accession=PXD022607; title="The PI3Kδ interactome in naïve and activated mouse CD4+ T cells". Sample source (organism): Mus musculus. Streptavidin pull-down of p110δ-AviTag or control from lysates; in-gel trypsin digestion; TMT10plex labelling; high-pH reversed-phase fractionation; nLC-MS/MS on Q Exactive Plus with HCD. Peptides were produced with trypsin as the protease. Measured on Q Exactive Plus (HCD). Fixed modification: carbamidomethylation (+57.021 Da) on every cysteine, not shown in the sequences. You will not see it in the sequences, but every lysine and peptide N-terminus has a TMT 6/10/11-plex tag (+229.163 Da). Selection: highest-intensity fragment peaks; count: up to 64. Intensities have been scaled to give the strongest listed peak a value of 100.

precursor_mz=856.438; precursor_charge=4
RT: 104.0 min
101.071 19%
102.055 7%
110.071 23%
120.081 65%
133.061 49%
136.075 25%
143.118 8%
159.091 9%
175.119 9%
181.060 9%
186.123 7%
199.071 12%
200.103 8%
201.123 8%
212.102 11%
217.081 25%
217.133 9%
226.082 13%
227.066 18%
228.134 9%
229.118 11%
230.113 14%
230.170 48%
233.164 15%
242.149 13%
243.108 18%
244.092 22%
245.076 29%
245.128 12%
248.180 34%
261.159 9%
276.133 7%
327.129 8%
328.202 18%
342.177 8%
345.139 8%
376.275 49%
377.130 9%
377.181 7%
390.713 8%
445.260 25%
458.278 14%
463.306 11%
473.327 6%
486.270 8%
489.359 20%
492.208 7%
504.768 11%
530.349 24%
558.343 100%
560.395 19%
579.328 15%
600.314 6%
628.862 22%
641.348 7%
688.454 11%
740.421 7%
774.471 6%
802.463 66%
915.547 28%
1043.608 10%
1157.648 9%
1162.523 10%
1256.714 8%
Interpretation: TNIPFLQNVLNNQQFLAGTVDTQFIDEN (confidence 0.90)
Mods: only the fixed ones; Bonds covered: 9 of 27; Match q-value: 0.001; Observed mass: 3421.723 Da; Order not shown by the fragments: T1-N2, P4-F5, L10-I25, D26-E27
Fragment annotation: 133.06 is y1, 377.13 is y3, 445.26 is b2, 558.34 is b3, 802.46 is b5, 915.55 is b6, 1043.61 is b7, 1157.65 is b8, 1256.71 is b9, 244.09 is y2-H2O, 245.08 is y2-NH3, 530.35 is a3, 774.47 is a5, 212.10 is AGT-H2O internal, 230.11 is AGT internal, 242.15 is LAG internal, 327.13 is DTQ-H2O internal, 342.18 is QNV internal, 345.14 is DTQ internal, 377.18 is TQF internal, 486.27 is PFLQ internal, 492.21 is DTQF internal, 600.31 is PFLQN internal, 101.07 is immonium Q, 102.06 is immonium E, 120.08 is immonium F, 230.17 is tag ion